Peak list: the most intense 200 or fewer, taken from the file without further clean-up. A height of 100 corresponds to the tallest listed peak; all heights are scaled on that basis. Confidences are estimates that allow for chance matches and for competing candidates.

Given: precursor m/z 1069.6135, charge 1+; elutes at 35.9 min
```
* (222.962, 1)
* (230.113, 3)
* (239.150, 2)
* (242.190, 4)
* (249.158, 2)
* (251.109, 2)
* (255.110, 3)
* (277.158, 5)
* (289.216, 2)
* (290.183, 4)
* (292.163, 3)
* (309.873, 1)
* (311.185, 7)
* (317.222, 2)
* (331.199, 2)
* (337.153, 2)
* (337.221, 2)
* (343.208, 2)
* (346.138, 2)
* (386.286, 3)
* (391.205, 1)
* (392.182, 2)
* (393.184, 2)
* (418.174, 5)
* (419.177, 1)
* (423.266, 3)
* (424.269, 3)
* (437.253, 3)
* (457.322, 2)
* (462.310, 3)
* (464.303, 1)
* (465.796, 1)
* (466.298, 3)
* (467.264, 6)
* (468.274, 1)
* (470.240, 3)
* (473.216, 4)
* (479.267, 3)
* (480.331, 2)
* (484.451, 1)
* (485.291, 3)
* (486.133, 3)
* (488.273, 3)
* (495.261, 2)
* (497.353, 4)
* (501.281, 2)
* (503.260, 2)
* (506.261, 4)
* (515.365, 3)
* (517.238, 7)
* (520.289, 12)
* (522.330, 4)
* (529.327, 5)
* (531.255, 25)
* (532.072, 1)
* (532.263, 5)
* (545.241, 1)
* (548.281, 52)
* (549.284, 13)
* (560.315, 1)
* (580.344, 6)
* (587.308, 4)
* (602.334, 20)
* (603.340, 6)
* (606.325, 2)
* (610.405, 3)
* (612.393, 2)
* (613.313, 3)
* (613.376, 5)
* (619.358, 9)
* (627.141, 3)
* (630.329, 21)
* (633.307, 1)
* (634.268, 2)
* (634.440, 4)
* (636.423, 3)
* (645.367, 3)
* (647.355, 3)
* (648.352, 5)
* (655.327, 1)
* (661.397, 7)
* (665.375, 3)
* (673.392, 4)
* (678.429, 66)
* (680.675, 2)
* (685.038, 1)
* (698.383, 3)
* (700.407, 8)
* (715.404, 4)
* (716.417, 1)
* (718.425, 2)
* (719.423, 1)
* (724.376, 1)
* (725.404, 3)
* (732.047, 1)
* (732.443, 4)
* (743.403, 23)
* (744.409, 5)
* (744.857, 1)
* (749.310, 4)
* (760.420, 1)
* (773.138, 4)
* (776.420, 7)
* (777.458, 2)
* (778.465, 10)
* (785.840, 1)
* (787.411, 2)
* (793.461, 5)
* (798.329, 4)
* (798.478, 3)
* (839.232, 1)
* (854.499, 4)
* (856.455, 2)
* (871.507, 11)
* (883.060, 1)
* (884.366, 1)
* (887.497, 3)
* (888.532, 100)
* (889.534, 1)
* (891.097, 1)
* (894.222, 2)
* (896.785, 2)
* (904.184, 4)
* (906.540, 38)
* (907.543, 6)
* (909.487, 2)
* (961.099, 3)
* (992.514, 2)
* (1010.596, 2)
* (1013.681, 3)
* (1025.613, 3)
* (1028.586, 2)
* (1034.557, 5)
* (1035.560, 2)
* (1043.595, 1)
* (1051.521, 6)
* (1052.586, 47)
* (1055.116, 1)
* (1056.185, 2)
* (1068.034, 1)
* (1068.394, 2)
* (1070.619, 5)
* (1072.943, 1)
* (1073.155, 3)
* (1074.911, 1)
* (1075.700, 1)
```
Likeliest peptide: LYDRVLKY
Chance of being right: 0.99
Modified residues: none
Chemical formula: C51H80N12O13
Monoisotopic mass: 1068.5968 Da
Error: +8.8 ppm
Bonds covered: 5 of 7
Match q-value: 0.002
Taxon: Homo sapiens
Precursor neutral mass: 1068.606 Da
Order taken from the database: L1-Y2, L6-K7
Labelled peaks: b7 at 888.532, y5 at 678.429, b4 at 548.281, prec-NH3 at 1052.586, b4-NH3 at 531.255, b6-NH3 at 743.403, b5-NH3 at 630.329, b4 13C at 549.284, a4 at 520.289, b7-NH3 at 871.507, a5 at 619.358, y5-NH3 at 661.397, y6-NH3 at 776.420, b6-NH3 13C at 744.409, b4-NH3 13C at 532.263, b2 at 277.158, y6 at 793.461, int. RVLK at 497.353, int. LK at 242.190, y4 at 522.330, y3 at 423.266, b5 at 647.355, y2-H2O at 292.163, a2 at 249.158, b3 at 392.182, b7 13C at 889.534

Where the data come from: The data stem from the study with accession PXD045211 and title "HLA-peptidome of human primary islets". The material is from Homo sapiens. Islets lysed by bead beating in IGEPAL buffer; HLA-I complexes immunoprecipitated with W6/32 beads, peptides acid-eluted, 5 kDa filtered, C18 cleaned; nanoElute Aurora C18 60 min gradient on timsTOF SCP, DDA-PASEF. Conditions of this sample: material: pancreatic islets; clinical group: non-diabetic donor; treatment: none (untreated); extract: HLA class I-bound peptides (W6/32 immunoprecipitation). Keep in mind that nobody digested this sample with a protease before measuring it. The instrument used was timsTOF SCP.